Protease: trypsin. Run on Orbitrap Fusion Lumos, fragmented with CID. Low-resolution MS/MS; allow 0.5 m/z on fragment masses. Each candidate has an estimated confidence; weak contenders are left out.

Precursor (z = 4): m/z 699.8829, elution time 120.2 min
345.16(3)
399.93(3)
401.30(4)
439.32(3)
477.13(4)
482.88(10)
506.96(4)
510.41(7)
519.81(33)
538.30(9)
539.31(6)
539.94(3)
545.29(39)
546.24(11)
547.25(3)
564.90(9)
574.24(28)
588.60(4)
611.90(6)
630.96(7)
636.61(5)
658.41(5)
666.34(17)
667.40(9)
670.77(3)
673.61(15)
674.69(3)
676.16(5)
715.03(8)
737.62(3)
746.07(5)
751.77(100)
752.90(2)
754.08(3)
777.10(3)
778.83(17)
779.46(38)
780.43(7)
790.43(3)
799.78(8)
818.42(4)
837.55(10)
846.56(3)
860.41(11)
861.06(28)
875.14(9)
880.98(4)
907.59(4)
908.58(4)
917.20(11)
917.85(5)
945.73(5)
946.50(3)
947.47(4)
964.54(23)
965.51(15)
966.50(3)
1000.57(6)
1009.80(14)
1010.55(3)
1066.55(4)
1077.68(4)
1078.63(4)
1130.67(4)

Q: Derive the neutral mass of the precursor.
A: 2795.502 Da, from (m/z − 1.00728) × 4.

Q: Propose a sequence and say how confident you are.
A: [+229.1629]-DAEPRPPHGELQYLGQIQHILR [99%]

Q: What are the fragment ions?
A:
401.30	y3
538.30	y4
666.34	y5
779.46	y6
907.59	y7
964.54	y8
482.88	y8^2
1077.68	y9
751.77	y19^3
345.16	b1
545.29	b3
715.03	b11^2
778.83	b12^2
519.81	b12^3
860.41	b13^2
574.24	b13^3
917.20	b14^2
1009.80	b16^2
673.61	b16^3
799.78	b19^3
875.14	b21^3
947.47	y8-NH3
546.24	b3 isotope
667.40	y5 isotope
965.51	y8 isotope

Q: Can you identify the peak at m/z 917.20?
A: The peak at m/z 917.20 is the ion b14^2, which here means the first 14 residues (DAEPRPPHGELQYL), charge 2+.

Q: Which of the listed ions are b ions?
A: b1, b3, b11, b12, b13, b14, b16, b19 and b21.